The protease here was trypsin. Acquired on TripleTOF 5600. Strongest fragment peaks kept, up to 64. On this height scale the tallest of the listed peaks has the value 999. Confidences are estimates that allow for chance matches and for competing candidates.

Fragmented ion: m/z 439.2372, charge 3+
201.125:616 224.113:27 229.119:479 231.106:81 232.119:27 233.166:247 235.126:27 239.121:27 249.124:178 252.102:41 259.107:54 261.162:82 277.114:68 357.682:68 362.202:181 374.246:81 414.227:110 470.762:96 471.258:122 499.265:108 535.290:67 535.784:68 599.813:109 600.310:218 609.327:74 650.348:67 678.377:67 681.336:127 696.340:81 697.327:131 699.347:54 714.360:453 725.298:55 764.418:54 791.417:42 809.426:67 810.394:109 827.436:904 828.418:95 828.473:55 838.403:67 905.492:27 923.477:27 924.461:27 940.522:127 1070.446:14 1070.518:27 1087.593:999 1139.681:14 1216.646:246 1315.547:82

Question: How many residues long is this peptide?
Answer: 11 residues in total.

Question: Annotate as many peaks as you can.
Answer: 201.13 (a2); 229.12 (b2); 233.17 (internal FL-28); 261.16 (internal FL); 357.68 (y6(2+)); 362.20 (y3); 374.25 (internal FLL); 414.23 (y7(2+)); 470.76 (y8(2+)); 471.26 (b4-18); 499.27 (y4); 535.29 (y9-18(2+)); 535.78 (y9-17(2+)); 599.81 (y10-18(2+)); 600.31 (y5); 696.34 (y6-18); 697.33 (y6-17); 714.36 (y6); 809.43 (y7-18); 827.44 (y7); 923.48 (y8-17); 940.52 (y8); 1087.59 (y9); 1216.65 (y10)

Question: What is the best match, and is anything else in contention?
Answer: VEFLLNTHNTK, probability 99%

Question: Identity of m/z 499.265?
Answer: The ion observed at m/z 499.265 is y4. It represents the last 4 residues (HNTK), charge 1+.

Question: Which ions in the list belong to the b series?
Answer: b2.

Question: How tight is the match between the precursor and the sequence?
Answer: m/z (calc) = 439.2383; error = -2.6 ppm.